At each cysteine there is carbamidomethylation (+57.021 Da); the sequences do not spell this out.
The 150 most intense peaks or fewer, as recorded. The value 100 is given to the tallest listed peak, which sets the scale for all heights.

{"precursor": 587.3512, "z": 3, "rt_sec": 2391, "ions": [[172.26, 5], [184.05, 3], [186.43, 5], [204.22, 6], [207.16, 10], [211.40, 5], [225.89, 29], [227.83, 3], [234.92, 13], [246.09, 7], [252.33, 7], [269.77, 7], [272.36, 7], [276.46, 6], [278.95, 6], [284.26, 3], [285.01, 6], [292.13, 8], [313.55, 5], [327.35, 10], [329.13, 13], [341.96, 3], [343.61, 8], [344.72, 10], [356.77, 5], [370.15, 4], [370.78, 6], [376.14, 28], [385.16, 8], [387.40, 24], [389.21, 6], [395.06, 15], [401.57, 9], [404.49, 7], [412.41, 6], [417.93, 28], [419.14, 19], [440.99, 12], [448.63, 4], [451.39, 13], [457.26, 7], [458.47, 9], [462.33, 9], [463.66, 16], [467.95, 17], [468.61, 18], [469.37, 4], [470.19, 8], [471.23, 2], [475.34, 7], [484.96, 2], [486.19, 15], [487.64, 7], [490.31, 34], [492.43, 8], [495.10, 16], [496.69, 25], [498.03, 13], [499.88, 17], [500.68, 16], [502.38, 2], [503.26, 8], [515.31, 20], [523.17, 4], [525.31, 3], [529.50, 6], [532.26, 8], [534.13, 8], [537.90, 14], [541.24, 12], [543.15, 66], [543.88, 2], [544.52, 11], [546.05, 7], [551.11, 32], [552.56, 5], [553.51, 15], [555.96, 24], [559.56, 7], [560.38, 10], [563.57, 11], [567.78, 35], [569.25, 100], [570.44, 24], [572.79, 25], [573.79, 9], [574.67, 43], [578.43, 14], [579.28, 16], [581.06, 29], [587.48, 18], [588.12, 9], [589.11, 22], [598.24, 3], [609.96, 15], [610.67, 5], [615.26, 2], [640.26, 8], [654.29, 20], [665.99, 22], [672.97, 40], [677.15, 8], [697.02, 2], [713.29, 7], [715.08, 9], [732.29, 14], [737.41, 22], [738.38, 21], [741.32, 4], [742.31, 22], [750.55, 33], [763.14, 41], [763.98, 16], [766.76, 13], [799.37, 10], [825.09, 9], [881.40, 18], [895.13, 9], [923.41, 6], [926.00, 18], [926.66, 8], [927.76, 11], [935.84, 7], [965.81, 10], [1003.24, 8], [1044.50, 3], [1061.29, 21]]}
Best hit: SFTFITKTPPAPVLLK (0.99)
Modified residues: none
Calculated monoisotopic mass: 1759.0284 Da
Precursor error: +1.9 ppm
Explained intensity: 15%
Backbone bonds with an ion: 5 of 15
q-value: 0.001
Protein match: Large ribosomal subunit protein uL11 (rplK, A0A2T5IJA7)
Organism: Trichococcus patagoniensis
Residues whose order the peaks leave open: S1-F2, T3-K7, P10-A11, P12-K16
Labelled peaks: 207.16 a2 | 417.93 y8++ | 463.66 b8++ | 468.61 y9++ | 569.25 y5 | 570.44 y5 M+1 | 737.41 y7 | 763.14 y14++

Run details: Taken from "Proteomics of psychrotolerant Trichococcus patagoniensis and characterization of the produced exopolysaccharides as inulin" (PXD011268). Species sampled: Trichococcus patagoniensis. Cells lysed by French press; 40 µg protein run briefly on SDS gel, Coomassie stained, reduced and carbamidomethylated, cut into 4 slices, in-gel trypsin digestion; nanoLC–LTQ-Orbitrap XL MS/MS. The sample: strain: DSM 18806T; material: cells; treatment: growth at 30 °C; extract: French press lysate, in-gel tryptic digest; fraction: gel slice d. The enzyme used for digestion was trypsin. The spectra were recorded with CID fragmentation. Fragment tolerance: 0.5 m/z.